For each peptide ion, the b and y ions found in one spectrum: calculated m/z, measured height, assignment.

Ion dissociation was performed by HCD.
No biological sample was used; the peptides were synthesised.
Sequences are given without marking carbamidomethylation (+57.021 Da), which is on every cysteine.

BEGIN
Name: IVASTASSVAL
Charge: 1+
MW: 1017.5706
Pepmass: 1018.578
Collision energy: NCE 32
mz, RA, label
132.102, 110, y1
203.139, 1208, y2
213.160, 9448, b2
284.197, 10000, b3
302.207, 439, y3
371.229, 4285, b4
389.239, 220, y4
472.277, 3076, b5
476.271, 330, y5
543.314, 7144, b6
630.346, 1758, b7
717.378, 1538, b8
816.446, 439, b9
887.483, 330, b10
END

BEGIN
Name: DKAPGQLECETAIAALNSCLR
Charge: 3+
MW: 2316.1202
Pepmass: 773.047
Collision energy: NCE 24
mz, RA, label
175.119, 800, y1
244.129, 1000, b2
288.203, 400, y2
315.166, 1300, b3
381.700, 500, y6++
417.219, 500, y7++
448.234, 1100, y3
452.737, 900, y8++
509.279, 1000, y9++
535.266, 2400, y4
544.798, 300, y10++
564.753, 300, b10++
597.299, 700, b6
615.277, 1400, b11++
649.309, 8799, y5
650.796, 4700, b12++
707.338, 5498, b13++
710.383, 600, b7
742.856, 5801, b14++
762.393, 6802, y6
778.375, 5298, b15++
833.430, 9102, y7
834.917, 1899, b16++
839.426, 500, b8
891.938, 300, b17++
904.467, 10000, y8
935.454, 500, b18++
1001.988, 1100, y18++
1017.551, 2800, y9
1088.588, 1000, y10
1128.499, 300, b10
1229.547, 300, b11
1300.584, 1400, b12
1413.668, 300, b13
END

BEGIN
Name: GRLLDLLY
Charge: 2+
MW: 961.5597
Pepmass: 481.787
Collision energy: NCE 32
mz, RA, label
182.081, 5200, y1
214.130, 200, b2
295.165, 600, y2
334.708, 100, b6++
440.298, 300, b4
555.325, 8901, b5
668.409, 10000, b6
781.493, 4800, b7
END

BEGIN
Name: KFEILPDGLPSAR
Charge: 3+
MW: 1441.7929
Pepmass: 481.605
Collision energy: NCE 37
mz, RA, label
175.119, 1300, y1
215.624, 1899, y4++
246.156, 400, y2
276.171, 200, b2
333.188, 1899, y3
405.213, 400, b3
406.717, 200, y8++
430.241, 10000, y4
518.297, 1300, b4
543.325, 200, y5
600.346, 1400, y6
631.381, 1400, b5
715.373, 800, y7
812.426, 500, y8
900.483, 700, b8
END

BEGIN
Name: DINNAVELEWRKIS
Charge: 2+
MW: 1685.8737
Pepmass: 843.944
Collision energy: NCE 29
mz, RA, label
219.134, 500, y2
229.118, 3000, b2
343.161, 2500, b3
347.229, 1250, y3
457.204, 2749, b4
503.330, 2250, y4
528.241, 10000, b5
580.327, 500, y9++
615.846, 500, y10++
627.310, 1500, b6
672.867, 1250, y11++
689.409, 5000, y5
729.889, 5498, y12++
734.881, 500, b12++
756.352, 1000, b7
786.431, 2000, y13++
791.423, 7002, b13++
818.452, 4250, y6
869.436, 500, b8
931.536, 4500, y7
998.479, 250, b9
1060.579, 8750, y8
1159.647, 6748, y9
1230.684, 2250, y10
1340.659, 250, b11
1344.727, 1250, y11
1458.770, 500, y12
END

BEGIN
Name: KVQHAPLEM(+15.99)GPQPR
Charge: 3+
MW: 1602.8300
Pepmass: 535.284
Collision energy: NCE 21
mz, RA, label
452.256, 6665, b8++
520.763, 10000, y9++
525.774, 6665, b9++
554.305, 6665, y5
564.325, 3333, b5
END

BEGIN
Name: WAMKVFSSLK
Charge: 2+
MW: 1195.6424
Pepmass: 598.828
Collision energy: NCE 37
mz, RA, label
147.113, 9800, y1
258.124, 10000, b2
260.197, 3301, y2
347.229, 2200, y3
389.164, 1200, b3
404.750, 1300, y7++
434.261, 5000, y4
470.270, 1300, y8++
505.789, 2100, y9++
581.329, 8901, y5
616.328, 1000, b5
680.398, 9800, y6
763.396, 500, b6
808.493, 5400, y7
937.460, 800, b8
939.533, 5298, y8
1010.570, 3999, y9
END

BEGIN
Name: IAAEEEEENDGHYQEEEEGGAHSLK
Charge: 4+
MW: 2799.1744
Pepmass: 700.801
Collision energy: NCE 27
mz, RA, label
147.113, 600, y1
185.128, 10000, b2
256.166, 2300, b3
260.197, 300, y2
306.677, 200, y6++
335.188, 1000, y7++
347.229, 1200, y3
385.208, 1100, b4
399.709, 700, y8++
464.230, 500, y9++
484.288, 600, y4
514.251, 400, b5
528.751, 300, y10++
555.325, 400, y5
557.585, 300, y15+++
593.273, 600, y11++
595.927, 200, y16+++
612.346, 1000, y6
633.942, 500, y17+++
643.293, 400, b6
657.302, 200, y12++
662.768, 200, b12++
669.368, 3701, y7
676.956, 800, y18+++
719.970, 1100, y19+++
738.834, 700, y13++
744.300, 200, b13++
762.984, 1400, y20+++
772.336, 300, b7
798.410, 2500, y8
805.998, 3601, y21+++
807.363, 400, y14++
808.329, 600, b14++
835.874, 1700, y15++
849.013, 2500, y22+++
872.692, 9199, y23+++
885.364, 300, b24+++
893.387, 1200, y16++
896.371, 4399, y24+++
927.453, 1500, y9
937.372, 800, b16++
950.409, 3301, y17++
1001.893, 400, b17++
1014.930, 3000, y18++
1015.421, 3401, b9
1056.496, 900, y10
1079.451, 3999, y19++
1143.973, 3201, y20++
1185.538, 800, y11
1208.494, 3000, y21++
1273.015, 500, y22++
1313.597, 200, y12
1476.660, 200, y13
END

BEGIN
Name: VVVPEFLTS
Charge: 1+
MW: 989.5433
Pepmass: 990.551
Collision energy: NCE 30
mz, RA, label
199.144, 4299, b2
207.098, 1300, y2
298.213, 1500, b3
395.265, 400, b4
467.250, 800, y4
524.308, 500, b5
671.376, 1200, b6
693.345, 10000, y6
784.460, 600, b7
792.414, 1801, y7
END

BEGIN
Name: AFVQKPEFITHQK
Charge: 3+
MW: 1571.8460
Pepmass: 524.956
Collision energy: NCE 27
mz, RA, label
147.113, 200, y1
219.113, 3501, b2
275.171, 300, y2
313.685, 200, y5++
318.181, 300, b3
387.219, 200, y6++
412.230, 300, y3
446.240, 200, b4
500.267, 600, y8++
513.278, 1200, y4
564.314, 2000, y9++
626.362, 500, y5
628.343, 2200, y10++
677.878, 10000, y11++
751.412, 1200, y12++
773.430, 300, y6
800.430, 200, b7
902.473, 100, y7
947.499, 300, b8
999.526, 2600, y8
1127.621, 400, y9
END

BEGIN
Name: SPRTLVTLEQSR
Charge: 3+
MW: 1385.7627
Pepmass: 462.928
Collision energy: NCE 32
mz, RA, label
175.119, 1200, y1
221.624, 200, b4++
262.151, 1000, y2
278.166, 500, b5++
316.672, 100, y5++
327.700, 100, b6++
341.193, 200, b3
378.224, 500, b7++
390.210, 4099, y3
442.241, 1100, b4
519.252, 10000, y4
555.325, 5898, b5
632.336, 4900, y5
650.373, 100, y11++
654.393, 3701, b6
733.384, 5200, y6
755.441, 2500, b7
832.452, 300, y7
868.525, 400, b8
END

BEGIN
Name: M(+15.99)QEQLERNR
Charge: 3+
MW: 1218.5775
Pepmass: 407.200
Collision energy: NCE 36
mz, RA, label
175.119, 6597, y1
223.135, 5317, y3++
287.656, 4255, y4++
289.162, 2766, y2
344.198, 5317, y5++
408.228, 10000, y6++
472.749, 7021, y7++
536.778, 1489, y8++
574.306, 851, y4
END